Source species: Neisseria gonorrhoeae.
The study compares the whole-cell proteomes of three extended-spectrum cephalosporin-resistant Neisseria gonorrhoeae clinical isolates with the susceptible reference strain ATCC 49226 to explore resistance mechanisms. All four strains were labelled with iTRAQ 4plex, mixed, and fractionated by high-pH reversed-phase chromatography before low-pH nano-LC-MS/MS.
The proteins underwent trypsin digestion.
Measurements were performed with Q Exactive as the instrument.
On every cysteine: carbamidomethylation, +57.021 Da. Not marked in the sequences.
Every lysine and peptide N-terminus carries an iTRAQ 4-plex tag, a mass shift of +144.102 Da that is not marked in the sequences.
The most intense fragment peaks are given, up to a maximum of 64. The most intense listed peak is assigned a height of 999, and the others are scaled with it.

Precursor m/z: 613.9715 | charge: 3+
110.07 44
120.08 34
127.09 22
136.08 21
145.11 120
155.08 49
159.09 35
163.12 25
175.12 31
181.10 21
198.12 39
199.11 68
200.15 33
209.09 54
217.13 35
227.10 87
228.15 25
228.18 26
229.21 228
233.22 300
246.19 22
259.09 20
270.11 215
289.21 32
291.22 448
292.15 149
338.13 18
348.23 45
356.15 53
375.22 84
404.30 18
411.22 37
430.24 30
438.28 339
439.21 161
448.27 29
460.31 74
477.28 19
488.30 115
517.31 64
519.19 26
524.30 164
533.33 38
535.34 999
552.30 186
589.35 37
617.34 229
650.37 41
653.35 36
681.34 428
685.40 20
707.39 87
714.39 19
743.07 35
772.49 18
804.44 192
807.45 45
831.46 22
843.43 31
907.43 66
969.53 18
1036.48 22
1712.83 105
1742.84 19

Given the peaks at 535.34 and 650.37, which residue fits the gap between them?
Peak-to-peak difference 115.03; matches aspartate (D), residue mass 115.03.

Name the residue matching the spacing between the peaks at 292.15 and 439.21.
Taking the difference yields 147.06, in agreement with phenylalanine (F), residue mass 147.07.

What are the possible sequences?
M(ox)FIEPEEPGDPFK
Probability: 99%
Other possibilities: nothing close

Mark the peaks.
120.08 -> immonium F, 127.09 -> internal PG-CO, 145.11 -> whole tag, 155.08 -> internal PG, 199.11 -> internal EP-CO, 209.09 -> internal EP-H2O, 227.10 -> internal EP, 259.09 -> internal EE, 270.11 -> internal PGD, 291.22 -> y1, 292.15 -> b1, 338.13 -> internal EPE-H2O, 356.15 -> internal EPE, 375.22 -> b2-CH4SO, 411.22 -> a2, 438.28 -> y2, 439.21 -> b2, 488.30 -> b3-CH4SO, 524.30 -> a3, 535.34 -> y3, 552.30 -> b3, 617.34 -> b4-CH4SO, 650.37 -> y4, 653.35 -> a4, 681.34 -> b4, 707.39 -> y5, 714.39 -> b5-CH4SO, 804.44 -> y6, 843.43 -> b6-CH4SO, 907.43 -> b6, 1036.48 -> b7